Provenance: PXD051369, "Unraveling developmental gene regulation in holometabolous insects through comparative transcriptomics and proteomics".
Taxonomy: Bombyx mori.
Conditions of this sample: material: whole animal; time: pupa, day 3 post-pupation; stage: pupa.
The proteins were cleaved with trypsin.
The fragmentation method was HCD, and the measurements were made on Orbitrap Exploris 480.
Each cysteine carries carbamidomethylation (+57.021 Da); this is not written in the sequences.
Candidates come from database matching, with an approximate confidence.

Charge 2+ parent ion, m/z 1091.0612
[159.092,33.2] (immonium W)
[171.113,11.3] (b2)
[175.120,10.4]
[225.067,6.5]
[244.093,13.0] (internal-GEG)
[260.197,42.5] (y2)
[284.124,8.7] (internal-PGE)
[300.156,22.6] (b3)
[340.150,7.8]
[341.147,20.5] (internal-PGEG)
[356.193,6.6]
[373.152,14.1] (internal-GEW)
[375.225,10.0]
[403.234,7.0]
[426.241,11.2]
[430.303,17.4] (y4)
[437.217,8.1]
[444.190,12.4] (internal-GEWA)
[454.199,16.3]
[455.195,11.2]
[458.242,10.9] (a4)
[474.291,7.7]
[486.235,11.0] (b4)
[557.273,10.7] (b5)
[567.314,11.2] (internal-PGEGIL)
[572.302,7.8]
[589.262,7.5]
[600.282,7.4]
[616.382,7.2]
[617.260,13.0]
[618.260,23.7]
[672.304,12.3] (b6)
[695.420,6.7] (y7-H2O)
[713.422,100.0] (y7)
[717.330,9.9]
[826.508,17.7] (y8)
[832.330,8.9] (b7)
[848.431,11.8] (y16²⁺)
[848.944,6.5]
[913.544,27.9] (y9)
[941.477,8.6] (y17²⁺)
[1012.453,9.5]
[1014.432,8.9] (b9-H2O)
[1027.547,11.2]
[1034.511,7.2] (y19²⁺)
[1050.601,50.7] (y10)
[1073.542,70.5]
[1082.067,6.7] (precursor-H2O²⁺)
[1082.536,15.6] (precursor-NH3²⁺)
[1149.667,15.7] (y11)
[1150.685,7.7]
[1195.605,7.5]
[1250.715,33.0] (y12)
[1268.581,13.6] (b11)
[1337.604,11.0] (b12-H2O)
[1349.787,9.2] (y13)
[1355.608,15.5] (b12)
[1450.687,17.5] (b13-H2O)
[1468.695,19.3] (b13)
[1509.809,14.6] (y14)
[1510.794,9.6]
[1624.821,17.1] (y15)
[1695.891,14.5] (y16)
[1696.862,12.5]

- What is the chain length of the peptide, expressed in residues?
  It contains 20 residues.

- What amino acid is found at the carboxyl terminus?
  Lysine, K.

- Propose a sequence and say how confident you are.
  IGEWADCVTVHSLPGEGILK (prob. 0.99)

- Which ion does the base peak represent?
  m/z 713.422 corresponds to y7, i.e. the last 7 residues (PGEGILK), charge 1+.

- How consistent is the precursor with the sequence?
  Calc. m/z 1091.0541, error +6.5 ppm.